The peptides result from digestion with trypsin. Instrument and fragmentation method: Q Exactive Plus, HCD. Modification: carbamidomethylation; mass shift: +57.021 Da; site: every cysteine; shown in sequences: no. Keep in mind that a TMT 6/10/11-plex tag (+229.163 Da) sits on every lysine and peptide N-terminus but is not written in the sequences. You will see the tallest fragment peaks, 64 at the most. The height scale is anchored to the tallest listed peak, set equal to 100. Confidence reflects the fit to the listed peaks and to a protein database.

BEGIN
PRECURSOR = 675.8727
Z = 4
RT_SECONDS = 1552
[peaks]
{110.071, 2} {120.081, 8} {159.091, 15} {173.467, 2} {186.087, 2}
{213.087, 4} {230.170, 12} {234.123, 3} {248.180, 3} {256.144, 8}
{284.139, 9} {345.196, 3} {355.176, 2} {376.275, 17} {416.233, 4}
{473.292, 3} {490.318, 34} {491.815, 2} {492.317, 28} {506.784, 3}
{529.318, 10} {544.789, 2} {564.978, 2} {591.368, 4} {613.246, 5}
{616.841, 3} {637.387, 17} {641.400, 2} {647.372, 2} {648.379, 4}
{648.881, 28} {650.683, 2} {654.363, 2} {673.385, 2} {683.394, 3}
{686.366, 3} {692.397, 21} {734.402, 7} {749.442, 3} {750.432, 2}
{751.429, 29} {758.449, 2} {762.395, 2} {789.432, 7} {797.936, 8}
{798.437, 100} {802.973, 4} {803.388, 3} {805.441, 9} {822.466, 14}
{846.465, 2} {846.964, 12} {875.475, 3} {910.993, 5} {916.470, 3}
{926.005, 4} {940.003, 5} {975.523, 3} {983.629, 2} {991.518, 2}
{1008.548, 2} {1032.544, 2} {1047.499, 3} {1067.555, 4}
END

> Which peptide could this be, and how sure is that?
DALPKPTDSPDPWANFNK, 90%

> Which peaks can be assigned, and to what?
mz,ion
120.08,F immonium
159.09,W immonium
186.09,internal AN
213.09,internal PD
230.17,cleaved tag
256.14,internal PW-CO
284.14,internal PW
345.20,b1
355.18,internal PWA
376.28,y1
416.23,b2
473.29,y2-NH3
490.32,y2
492.32,b5^2+
529.32,b3
544.79,y7-NH3^2+
591.37,b7^2+
613.25,internal PTDSPD
637.39,y3
648.88,b8^2+
683.39,b9-H2O^2+
692.40,b9^2+
734.40,y4-NH3
751.43,y4
789.43,b11-H2O^2+
798.44,b11^2+
805.44,y5-NH3
822.47,y5
846.96,b12^2+
940.00,b13^2+
975.52,b14^2+
983.63,b5
991.52,y6-NH3
1008.55,y6
1032.54,b15^2+